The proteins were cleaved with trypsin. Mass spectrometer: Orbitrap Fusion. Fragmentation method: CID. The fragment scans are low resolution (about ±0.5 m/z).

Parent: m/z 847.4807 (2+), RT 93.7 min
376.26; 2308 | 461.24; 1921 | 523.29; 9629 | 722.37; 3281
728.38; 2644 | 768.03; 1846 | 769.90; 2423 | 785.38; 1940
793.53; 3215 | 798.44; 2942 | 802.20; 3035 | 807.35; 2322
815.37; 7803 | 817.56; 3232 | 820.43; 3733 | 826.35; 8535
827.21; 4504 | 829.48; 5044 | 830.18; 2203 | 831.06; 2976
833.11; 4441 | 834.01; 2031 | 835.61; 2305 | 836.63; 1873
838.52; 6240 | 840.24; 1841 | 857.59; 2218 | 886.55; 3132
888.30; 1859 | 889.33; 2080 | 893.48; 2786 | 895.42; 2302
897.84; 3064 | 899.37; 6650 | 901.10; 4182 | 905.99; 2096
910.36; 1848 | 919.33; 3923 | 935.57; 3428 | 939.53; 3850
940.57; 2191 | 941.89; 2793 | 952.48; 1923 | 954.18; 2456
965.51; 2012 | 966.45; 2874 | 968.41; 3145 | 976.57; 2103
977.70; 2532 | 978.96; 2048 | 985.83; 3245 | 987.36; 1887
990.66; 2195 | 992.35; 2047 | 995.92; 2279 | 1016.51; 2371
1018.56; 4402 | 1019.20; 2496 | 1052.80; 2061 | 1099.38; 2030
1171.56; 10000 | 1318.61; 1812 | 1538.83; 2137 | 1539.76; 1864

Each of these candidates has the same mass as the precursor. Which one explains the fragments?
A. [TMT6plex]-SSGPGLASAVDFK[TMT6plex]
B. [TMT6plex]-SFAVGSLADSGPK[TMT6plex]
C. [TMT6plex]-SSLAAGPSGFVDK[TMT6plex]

The answer is A. The matched b and y ions number 9 for A, 2 for B and 3 for C.

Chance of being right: 0.99
Matched peaks: y(2) +FK[TMT6plex] = 523.29 | y(6) = 895.42 | y(7) +A = 966.45 | b(3) +[TMT6plex]-SSG = 461.24 | b(6) +PGL = 728.38 | b(8) +AS = 886.55 | b(11) +AVD = 1171.56 | b(12) +F = 1318.61 | b(9)-H2O = 939.53 | y(1) or a(2) = 376.26 | p-H2O++ = 838.52 | b(9)-H2O isotope = 940.57